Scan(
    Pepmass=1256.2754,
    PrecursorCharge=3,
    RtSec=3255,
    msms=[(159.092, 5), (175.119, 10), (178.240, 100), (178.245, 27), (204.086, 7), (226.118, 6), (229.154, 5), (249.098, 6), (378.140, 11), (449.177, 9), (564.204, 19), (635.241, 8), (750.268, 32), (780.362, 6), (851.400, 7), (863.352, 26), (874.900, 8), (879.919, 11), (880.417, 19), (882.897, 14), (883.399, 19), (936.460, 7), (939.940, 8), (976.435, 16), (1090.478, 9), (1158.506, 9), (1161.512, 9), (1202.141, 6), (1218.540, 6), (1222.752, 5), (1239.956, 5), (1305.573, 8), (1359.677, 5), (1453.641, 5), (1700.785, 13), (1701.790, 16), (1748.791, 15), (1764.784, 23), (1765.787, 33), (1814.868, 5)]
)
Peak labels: 1765.787 y_16 M+1, 750.268 b_7, 863.352 b_8, 1764.784 y_16, 883.399 y_16 2+ M+1, 880.417 b_17-H2O 2+ M+1, 564.204 b_5, 976.435 b_9, 1701.790 y_16-CH4SO M+1, 882.897 y_16 2+, 1700.785 y_16-CH4SO, 879.919 b_17-H2O 2+, 378.140 b_3, 175.119 y_1, 449.177 b_4, 1090.478 b_10, 1161.512 b_11, 1158.506 y_10, 635.241 b_6, 1305.573 y_11, 851.400 y_7-H2O, 936.460 b_18-H2O 2+, 249.098 b_2, 1218.540 b_12, 226.118 internal PGA
Potential peptides: {"[Gln->pyro-Glu]-QHEADADLINAGKETVTILPGASFFSSDESFAM[Oxidation]IR": "probable, 90%"}
Mods: cyclisation to pyroglutamate on the N-terminus and oxidation on M33; Formula: C165H252N42O57S; Precursor error: +5.6 ppm; Matched intensity: 62%; Cleavages seen: 15 of 34; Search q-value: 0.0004; Measured neutral mass: 3765.804 Da; Residues the ladder does not order: Q1-H2, K13-L19, P20-F24, S26-I34

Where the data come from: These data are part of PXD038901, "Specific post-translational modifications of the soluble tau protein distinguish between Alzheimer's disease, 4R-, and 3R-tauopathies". The sample was sourced from Homo sapiens. Sarkosyl fractionation of cortex; soluble tau immunoprecipitated (HJ8.7), insoluble pellet urea-solubilised; trypsin digestion; nanoLC C18, Orbitrap Fusion Lumos, DDA HCD for PTMs and SureQuant PRM with AQUA peptides for isoforms. Conditions of this sample: material: post mortem brain cortex. For digestion, trypsin was used. Peptides were fragmented with HCD and the spectra were recorded on Orbitrap Fusion Lumos.